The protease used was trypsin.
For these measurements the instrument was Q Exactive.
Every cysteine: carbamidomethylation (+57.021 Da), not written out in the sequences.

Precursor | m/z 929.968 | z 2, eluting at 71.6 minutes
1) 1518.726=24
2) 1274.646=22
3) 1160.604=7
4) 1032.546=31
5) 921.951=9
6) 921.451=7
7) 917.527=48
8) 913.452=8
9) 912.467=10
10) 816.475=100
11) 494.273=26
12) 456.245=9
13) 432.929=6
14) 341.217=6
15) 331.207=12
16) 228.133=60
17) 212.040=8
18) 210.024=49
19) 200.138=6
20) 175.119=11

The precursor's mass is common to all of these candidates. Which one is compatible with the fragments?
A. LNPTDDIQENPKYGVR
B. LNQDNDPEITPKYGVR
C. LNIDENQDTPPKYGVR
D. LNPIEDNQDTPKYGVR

Result: C, LNIDENQDTPPKYGVR.

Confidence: 99%
Fragment annotation: 175.119 (y1); 200.138 (a2); 228.133 (b2); 331.207 (y3); 341.217 (b3); 456.245 (b4); 494.273 (y4); 816.475 (y7); 917.527 (y8); 921.451 (parent-NH3^2); 921.951 (parent-NH3^2+i); 1032.546 (y9); 1160.604 (y10); 1274.646 (y11); 1518.726 (y13)